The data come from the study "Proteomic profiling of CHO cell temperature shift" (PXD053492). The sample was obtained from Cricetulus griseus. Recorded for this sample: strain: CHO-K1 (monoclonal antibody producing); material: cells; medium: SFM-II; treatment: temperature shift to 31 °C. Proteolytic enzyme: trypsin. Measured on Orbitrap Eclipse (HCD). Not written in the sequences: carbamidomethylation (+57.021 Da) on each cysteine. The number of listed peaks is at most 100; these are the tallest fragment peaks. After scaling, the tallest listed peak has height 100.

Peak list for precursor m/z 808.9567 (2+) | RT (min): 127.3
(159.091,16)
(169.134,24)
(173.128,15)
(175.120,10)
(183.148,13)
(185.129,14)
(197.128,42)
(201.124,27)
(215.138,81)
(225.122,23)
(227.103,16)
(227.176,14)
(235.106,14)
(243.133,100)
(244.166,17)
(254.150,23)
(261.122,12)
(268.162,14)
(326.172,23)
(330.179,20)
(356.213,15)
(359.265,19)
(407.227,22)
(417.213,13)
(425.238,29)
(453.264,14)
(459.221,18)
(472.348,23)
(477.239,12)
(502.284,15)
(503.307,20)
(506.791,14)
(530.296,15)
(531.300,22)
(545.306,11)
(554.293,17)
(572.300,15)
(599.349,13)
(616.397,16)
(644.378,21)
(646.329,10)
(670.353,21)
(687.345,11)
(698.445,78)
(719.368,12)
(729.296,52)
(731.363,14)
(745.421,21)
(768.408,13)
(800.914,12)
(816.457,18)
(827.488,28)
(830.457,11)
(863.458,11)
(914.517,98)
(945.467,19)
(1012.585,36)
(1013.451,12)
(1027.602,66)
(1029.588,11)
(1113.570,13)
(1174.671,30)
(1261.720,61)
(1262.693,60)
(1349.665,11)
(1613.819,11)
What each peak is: int LS-CO = 173.128 | int LS = 201.124 | a2 = 215.138 | b2-H2O = 225.122 | int EP = 227.103 | int LL = 227.176 | int SF = 235.106 | b2 = 243.133 | b3 = 356.213 | y3 = 359.265 | b4-H2O = 425.238 | y4 = 472.348 | y6 = 698.445 | y7 = 827.488 | y8 = 914.517 | y9 = 1027.602 | y10 = 1174.671
Candidate sequences:
* ELLSFLSEPEILVK 0.99
Theoretical neutral mass: 1615.9073 Da | Matched intensity: 42% | Bonds covered: 9 of 13 | Neutral mass: 1615.899 Da | Order not fixed by the main ion series: E1-L2, P9-E10, L12-K14